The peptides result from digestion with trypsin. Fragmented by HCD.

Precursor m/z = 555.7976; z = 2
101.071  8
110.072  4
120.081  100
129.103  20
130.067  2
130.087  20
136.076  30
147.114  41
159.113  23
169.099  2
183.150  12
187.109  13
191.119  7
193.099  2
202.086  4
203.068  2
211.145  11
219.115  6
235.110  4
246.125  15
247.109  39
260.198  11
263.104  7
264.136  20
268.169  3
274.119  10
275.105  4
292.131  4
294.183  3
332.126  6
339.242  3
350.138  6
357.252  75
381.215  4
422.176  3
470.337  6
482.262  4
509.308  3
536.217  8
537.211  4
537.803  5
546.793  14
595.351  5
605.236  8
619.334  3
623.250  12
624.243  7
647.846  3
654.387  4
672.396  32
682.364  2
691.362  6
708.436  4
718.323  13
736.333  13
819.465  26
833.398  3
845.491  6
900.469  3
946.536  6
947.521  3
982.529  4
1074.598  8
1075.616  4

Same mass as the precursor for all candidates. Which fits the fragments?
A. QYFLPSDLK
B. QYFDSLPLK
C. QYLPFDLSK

B
Matched fragment ions of the b and y series: 6 for A, 8 for B and 4 for C.

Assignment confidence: very high
Assignments: 101.07 (a1); 120.08 (Imm-F); 129.10 (y1-H2O); 130.09 (y1-NH3); 136.08 (Imm-Y); 147.11 (y1); 183.15 (internal LP-CO); 203.07 (internal DS); 211.15 (internal LP); 235.11 (internal FD-CO); 260.20 (y2); 263.10 (internal FD); 264.14 (a2); 274.12 (b2-H2O); 275.11 (b2-NH3); 292.13 (b2); 332.13 (internal FDS-H2O); 339.24 (y3-H2O); 350.14 (internal FDS); 357.25 (y3); 422.18 (b3-NH3); 470.34 (y4); 536.22 (b4-H2O); 546.79 (precursor-H2O++); 623.25 (b5-H2O); 654.39 (y6-H2O); 672.40 (y6); 736.33 (b6-H2O); 819.47 (y7); 982.53 (y8)
Likely co-fragmented peptide: VSVSGYGATHLLTSFK (3+, m/z 556.30): 187.11 (b2); 294.18 (y2); 381.22 (y3); 482.26 (y4); 595.35 (y5); 708.44 (y6); 845.49 (y7); 946.54 (y8); 1074.60 (y10)